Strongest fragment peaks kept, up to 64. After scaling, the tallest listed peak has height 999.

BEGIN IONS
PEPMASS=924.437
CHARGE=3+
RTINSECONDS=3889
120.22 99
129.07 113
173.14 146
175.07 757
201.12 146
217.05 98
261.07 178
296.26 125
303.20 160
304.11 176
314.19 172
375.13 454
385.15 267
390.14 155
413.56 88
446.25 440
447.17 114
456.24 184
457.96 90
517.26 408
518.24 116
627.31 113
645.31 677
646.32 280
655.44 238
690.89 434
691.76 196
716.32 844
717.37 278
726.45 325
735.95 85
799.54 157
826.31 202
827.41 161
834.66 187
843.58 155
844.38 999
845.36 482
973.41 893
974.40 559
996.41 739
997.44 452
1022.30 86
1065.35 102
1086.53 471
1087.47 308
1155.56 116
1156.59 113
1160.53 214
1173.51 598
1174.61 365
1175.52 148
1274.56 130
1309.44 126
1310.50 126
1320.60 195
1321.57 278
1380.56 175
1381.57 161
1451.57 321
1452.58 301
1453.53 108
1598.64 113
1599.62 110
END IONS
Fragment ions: 175.07 = y1, 304.11 = y2, 375.13 = y3, 446.25 = y4, 517.26 = y5, 645.31 = y6, 716.32 = y7, 844.38 = y8, 973.41 = y9, 1086.53 = y10, 1173.51 = y11, 1320.60 = y12, 261.07 = b2, 390.14 = b3, 826.31 = b7, 413.56 = b7^2, 996.41 = b9, 1309.44 = b12, 655.44 = b12^2, 1380.56 = b13, 690.89 = b13^2, 1451.57 = b14, 726.45 = b14^2, 1598.64 = b15, 843.58 = b16^2, 627.31 = y6-18, 1155.56 = y11-18, 447.17 = y4+i, 518.24 = y5+i, 646.32 = y6+i, 717.37 = y7+i, 845.36 = y8+i, 974.40 = y9+i, 997.44 = b9+i, 1087.47 = y10+i, 1174.61 = y11+i, 1310.50 = b12+i, 1381.57 = b13+i, 1452.58 = b14+i, 1599.62 = b15+i
ID: MEEIGEHVAPSEAAFSLEQAQAAAER
Certainty: very high, 99%
PTMs: none | Formula: C117H183N33O43S | Theoretical neutral mass: 2770.2868 Da | Share of listed intensity explained: 80% | Cleavages seen: 18 of 25 | Observed mass: 2770.289 Da

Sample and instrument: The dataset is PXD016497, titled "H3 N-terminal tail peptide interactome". Taxonomy: Xenopus laevis. The sample: material: egg extract; extract: biotinylated H3.3 N-terminal tail peptide pull-down, streptavidin beads. Proteins were subjected to digestion with trypsin. Fragmentation was carried out by HCD, with Orbitrap Fusion as the instrument. Fragment masses are of low resolution, good to about 0.5 m/z.